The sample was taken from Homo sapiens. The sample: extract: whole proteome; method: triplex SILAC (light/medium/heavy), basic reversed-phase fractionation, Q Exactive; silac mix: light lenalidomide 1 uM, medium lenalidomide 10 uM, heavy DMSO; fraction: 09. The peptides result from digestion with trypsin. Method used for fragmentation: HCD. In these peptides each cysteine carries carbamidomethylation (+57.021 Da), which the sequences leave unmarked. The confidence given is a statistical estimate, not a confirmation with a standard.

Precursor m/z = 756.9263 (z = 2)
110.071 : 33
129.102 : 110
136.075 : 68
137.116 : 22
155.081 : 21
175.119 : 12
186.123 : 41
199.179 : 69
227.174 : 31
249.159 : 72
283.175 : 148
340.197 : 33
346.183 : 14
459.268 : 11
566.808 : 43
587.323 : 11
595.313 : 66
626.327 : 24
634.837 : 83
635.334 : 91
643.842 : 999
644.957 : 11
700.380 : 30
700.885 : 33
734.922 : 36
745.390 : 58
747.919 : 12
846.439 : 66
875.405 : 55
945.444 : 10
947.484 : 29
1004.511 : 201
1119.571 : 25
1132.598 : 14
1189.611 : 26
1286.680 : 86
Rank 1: LLPGKGTTGTQLNGR
Confidence in the match: 99%
PTMs: none; Chemical formula: C64H113N21O21; Error: -2.6 ppm; Cleavages seen: 12 of 14; Taxon: Homo sapiens; Order taken from the database: G9-T10, N13-G14
Peak identities:
155.08: internal PG
175.12: y1
186.12: internal GK
199.18: a2
227.17: b2
283.18: internal PGK
340.20: internal PGKG
346.18: y3
459.27: y4
566.81: y11++
587.32: y5
595.31: y12++
634.84: y13-H2O++
635.33: y13-NH3++
643.84: y13++
700.38: y14++
700.89: y14++ iso1
745.39: y7
747.92: p-H2O++
846.44: y8
947.48: y9
1004.51: y10
1132.60: y11
1189.61: y12
1286.68: y13